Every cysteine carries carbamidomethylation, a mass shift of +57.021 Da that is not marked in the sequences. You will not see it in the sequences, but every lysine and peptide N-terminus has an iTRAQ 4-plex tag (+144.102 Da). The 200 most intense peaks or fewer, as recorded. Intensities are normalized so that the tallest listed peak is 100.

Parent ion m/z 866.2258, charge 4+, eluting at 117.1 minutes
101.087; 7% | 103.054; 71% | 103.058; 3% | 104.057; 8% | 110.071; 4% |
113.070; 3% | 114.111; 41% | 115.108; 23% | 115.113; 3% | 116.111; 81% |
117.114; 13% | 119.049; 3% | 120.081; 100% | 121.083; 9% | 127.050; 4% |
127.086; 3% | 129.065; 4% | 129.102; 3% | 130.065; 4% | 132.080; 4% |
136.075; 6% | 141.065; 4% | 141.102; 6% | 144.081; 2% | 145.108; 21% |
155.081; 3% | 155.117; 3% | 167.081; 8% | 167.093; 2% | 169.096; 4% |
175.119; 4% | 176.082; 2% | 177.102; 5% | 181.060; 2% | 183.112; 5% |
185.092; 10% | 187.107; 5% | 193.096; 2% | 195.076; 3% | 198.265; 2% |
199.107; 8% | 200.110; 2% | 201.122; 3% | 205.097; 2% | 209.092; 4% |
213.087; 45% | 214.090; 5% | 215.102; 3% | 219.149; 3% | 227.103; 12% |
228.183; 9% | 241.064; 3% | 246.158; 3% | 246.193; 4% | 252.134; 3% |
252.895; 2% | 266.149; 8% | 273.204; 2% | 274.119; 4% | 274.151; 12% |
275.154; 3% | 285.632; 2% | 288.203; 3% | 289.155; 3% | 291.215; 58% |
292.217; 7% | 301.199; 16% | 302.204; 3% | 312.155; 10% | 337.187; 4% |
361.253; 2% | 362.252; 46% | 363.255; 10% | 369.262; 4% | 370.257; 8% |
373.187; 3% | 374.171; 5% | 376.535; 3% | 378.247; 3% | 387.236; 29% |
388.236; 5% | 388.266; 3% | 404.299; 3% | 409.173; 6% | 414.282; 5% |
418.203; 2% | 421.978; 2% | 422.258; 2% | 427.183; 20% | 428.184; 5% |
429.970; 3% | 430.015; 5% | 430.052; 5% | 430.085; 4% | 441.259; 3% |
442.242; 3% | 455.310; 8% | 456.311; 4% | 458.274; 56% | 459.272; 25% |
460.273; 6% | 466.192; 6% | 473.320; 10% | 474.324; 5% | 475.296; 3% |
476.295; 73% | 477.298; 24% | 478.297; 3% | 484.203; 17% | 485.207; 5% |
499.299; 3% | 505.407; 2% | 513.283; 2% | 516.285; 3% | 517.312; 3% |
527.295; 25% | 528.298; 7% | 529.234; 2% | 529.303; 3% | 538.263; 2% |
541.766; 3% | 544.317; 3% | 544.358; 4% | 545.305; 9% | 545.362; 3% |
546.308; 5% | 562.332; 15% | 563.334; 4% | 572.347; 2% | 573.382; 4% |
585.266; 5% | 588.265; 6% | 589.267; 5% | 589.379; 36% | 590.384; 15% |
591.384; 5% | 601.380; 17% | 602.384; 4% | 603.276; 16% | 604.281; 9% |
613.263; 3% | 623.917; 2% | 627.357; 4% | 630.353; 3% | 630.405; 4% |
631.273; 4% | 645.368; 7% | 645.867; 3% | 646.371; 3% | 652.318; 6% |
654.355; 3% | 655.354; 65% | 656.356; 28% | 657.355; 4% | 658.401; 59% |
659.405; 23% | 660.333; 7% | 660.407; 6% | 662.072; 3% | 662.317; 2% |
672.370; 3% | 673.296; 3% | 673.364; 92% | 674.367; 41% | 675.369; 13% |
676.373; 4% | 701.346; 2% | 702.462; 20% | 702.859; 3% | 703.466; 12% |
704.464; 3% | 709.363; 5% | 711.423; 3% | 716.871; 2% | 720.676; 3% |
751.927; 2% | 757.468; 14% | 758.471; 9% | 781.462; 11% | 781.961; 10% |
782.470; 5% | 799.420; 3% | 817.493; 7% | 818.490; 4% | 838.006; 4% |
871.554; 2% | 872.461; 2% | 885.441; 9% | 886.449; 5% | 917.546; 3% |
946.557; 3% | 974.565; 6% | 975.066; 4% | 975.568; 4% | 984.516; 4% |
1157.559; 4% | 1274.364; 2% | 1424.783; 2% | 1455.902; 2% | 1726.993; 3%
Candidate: ELASQPDVDGFLVGGASLKPEFVDIINAK
Confidence: very high
PTMs: only the fixed ones; Theoretical neutral mass: 3460.8819 Da; Share of listed intensity explained: 67%; Bond coverage: 16 of 28; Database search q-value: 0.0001; Taxon: Homo sapiens; Observed mass: 3460.874 Da; Stretches of unproven order: P6-D7, D9-S17, P20-V23
Ion assignments:
  114.11 reporter ion
  115.11 reporter ion
  115.11 reporter ion
  116.11 reporter ion
  117.11 reporter ion
  120.08 F immonium
  121.08 F immonium isotope
  129.07 internal GA
  145.11 whole tag
  177.10 internal GF-CO
  183.11 internal SL-H2O
  185.09 internal PD-CO
  187.11 internal DV-CO
  199.11 internal PE-CO
  200.11 internal PE-CO isotope
  201.12 internal SL
  205.10 internal GF
  209.09 internal PE-H2O
  213.09 internal PD
  214.09 internal PD isotope
  215.10 internal DV
  227.10 internal PE
  246.16 a1
  273.20 y1-H2O
  274.15 b1
  275.15 b1 isotope
  291.22 y1
  292.22 y1 isotope
  312.16 internal PDV
  362.25 y2
  363.26 y2 isotope
  370.26 internal KP
  374.17 internal PEF
  387.24 b2
  388.24 b2 isotope
  427.18 internal PDVD
  428.18 internal PDVD isotope
  455.31 internal SLK-H2O
  456.31 internal SLK-H2O isotope
  458.27 b3
  473.32 internal SLK
  474.32 internal SLK isotope
  476.30 y3
  477.30 y3 isotope
  484.20 internal PDVDG
  485.21 internal PDVDG isotope
  499.30 internal KPE
  517.31 a4
  527.30 b4-H2O
  528.30 b4-H2O isotope
  529.30 b4-H2O 2nd isotope
  544.36 internal ASLK
  545.31 b4
  545.36 internal ASLK isotope
  546.31 b4 isotope
  572.35 y4-NH3
  588.27 internal PEFVD
  589.38 y4
  590.38 y4 isotope
  591.38 y4 2nd isotope
  631.27 internal PDVDGF
  645.37 y10^2+
  645.87 y10^2+ isotope
  646.37 internal KPEF
  655.35 b5-H2O
  656.36 b5-H2O isotope
  657.36 b5-H2O 2nd isotope
  673.36 b5
  674.37 b5 isotope
  675.37 b5 2nd isotope
  676.37 b5 3rd isotope
  701.35 internal PEFVDI
  702.46 y5
  703.47 y5 isotope
  704.46 y5 2nd isotope
  781.46 y11^2+
  781.96 y11^2+ isotope
  817.49 y6
  818.49 y6 isotope
  838.01 y12^2+
  885.44 b7
  886.45 b7 isotope
  984.52 b8

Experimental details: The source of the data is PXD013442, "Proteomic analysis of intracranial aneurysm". Sample organism: Homo sapiens. The sample: material: brain vessel tissue; groups in itraq mix: control and three intracranial aneurysm subgroups (pooled). The proteins had been digested by trypsin. Instrument and fragmentation method: LTQ Orbitrap, HCD.